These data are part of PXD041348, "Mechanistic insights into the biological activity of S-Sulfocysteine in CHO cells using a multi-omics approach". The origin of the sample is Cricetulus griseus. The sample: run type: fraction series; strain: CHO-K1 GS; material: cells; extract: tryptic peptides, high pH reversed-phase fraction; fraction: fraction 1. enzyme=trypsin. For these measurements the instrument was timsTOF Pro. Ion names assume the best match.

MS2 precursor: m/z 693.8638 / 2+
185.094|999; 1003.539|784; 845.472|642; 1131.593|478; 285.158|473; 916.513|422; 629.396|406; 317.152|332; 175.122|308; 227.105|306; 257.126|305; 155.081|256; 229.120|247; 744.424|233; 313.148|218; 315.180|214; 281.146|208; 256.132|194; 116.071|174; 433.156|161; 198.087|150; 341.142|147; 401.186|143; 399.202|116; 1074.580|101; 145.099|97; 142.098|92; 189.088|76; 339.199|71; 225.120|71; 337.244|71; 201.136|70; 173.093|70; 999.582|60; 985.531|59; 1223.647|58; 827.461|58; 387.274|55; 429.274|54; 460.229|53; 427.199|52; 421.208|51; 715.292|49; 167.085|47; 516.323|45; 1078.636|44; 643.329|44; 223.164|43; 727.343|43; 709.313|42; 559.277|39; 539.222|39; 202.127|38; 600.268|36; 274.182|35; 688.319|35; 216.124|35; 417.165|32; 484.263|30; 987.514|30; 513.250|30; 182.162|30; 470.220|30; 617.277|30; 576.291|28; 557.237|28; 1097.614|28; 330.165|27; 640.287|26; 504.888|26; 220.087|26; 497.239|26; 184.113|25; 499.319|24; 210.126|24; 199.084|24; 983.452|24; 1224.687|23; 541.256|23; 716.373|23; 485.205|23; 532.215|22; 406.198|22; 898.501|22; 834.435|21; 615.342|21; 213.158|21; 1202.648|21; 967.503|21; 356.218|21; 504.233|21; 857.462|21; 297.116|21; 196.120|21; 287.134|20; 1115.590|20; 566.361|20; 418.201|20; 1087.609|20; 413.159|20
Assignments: 175.122 = y1, 274.182 = y2, 387.274 = y3, 516.323 = y4, 629.396 = y5, 744.424 = y6, 845.472 = y7, 916.513 = y8, 1003.539 = y9, 1074.580 = y10, 1131.593 = y11, 1202.648 = y12, 185.094 = b2, 256.132 = b3, 313.148 = b4, 827.461 = y7-H2O, 898.501 = y8-H2O, 985.531 = y9-H2O, 285.158 = a4, 145.099 = internal-AT-CO, 155.081 = internal-AT-H2O, 173.093 = internal-AT, 213.158 = internal-LV, 229.120 = internal-DL, 287.134 = internal-AGAS, 330.165 = internal-TDL, 356.218 = internal-LEL
Match: [+42.0106]-AAAGASATDLELVR, 0.99
Monoisotopic mass: 1385.7151 Da
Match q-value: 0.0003
Stretches of unproven order: A1-A2